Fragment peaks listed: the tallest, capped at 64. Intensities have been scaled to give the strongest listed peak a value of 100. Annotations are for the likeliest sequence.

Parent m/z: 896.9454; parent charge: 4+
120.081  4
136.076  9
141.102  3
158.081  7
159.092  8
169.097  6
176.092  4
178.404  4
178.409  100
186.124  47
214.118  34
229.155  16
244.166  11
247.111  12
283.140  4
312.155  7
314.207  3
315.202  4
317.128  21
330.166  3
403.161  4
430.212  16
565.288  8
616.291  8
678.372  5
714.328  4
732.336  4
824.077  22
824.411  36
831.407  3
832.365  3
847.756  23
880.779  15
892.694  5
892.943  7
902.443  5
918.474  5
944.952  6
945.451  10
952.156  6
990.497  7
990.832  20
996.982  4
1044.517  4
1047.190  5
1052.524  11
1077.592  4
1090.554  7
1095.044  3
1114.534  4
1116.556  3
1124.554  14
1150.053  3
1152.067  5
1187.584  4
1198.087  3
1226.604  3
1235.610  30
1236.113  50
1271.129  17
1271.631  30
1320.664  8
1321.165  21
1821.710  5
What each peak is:
y24++ iso1	1236.113
a2+	186.124
y24+++ iso1	824.411
b2+	214.118
y25++ iso1	1271.631
y24++	1235.610
y25+++	847.756
y24+++	824.077
b3+	317.128
y26++ iso1	1321.165
y29+++ iso1	990.832
y25++	1271.129
b4+	430.212
y26+++	880.779
y32+++	1124.554
y30+++	1052.524
y2+	244.166
b8+	945.451
immonium Y	136.076
immonium W	159.092
y26++	1320.664
b5+	616.291
internal DTL-H2O	312.155
prec-NH3++++ iso1	892.943
y29+++	990.497
internal AP	169.097
y28+++	952.156
y18++	944.952
y27+++	918.474
prec-NH3++++	892.694
y3+	315.202
b9+	1044.517
b32+++	1114.534
immonium F	120.081
y11+	1077.592
internal PAN	283.140
internal WDT	403.161
internal DTL	330.166
internal AP-CO	141.102
b7+	832.365
y24-H2O++	1226.604
internal TLV	314.207
Plausible peptides: {"NVCLWDTLVAPANSLVHAFTCHDSGATVLAYAPK": 0.90}
Mods: none | Molecular formula: C161H246N42O47S2 | Calculated monoisotopic mass: 3583.7592 Da | Mass error: -1.9 ppm | Protein match: DmX-like protein 1 (DMXL1, Q9Y485) | Position in protein: 2864-2897 | Taxon: Homo sapiens | Measured neutral mass: 3583.752 Da

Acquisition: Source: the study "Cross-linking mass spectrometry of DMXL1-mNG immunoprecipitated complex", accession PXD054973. The sample was sourced from Homo sapiens. Protease: trypsin. Instrument used: Orbitrap Fusion Lumos. Fragmentation used: HCD.